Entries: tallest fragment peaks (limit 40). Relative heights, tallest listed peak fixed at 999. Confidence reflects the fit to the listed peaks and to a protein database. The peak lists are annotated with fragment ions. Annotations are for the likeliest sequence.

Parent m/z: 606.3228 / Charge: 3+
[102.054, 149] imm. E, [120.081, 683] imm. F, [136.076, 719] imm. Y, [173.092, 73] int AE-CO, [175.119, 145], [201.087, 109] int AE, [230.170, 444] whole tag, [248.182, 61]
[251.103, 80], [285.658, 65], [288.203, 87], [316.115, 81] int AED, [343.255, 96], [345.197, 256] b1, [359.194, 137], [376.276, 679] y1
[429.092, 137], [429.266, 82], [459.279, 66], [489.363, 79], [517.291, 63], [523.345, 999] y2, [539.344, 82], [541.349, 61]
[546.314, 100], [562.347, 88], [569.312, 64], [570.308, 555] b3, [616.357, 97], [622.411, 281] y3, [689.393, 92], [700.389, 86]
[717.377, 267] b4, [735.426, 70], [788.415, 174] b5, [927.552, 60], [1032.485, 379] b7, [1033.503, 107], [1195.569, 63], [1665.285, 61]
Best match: (tmt)-DPQFAEDYVFK(tmt)
Certainty: very high, 99%
PTMs: a TMT 6/10/11-plex tag on the N-terminus and a TMT 6/10/11-plex tag on K11; Precursor mass error: +0.9 ppm; Share of listed intensity explained: 73%; Backbone bonds with an ion: 8 of 10; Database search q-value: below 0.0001; Measured neutral mass: 1815.947 Da

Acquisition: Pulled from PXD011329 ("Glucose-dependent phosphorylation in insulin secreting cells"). This sample is of Rattus norvegicus origin. Recorded for this sample: strain: INS-1E; material: cell lysate; medium: Krebs-Ringer bicarbonate HEPES buffer; multiplexed conditions: high glucose 16.7 mM and low glucose 2.5 mM at 5, 30 and 60 min. The digesting enzyme was trypsin. These spectra were measured on LTQ Orbitrap Elite.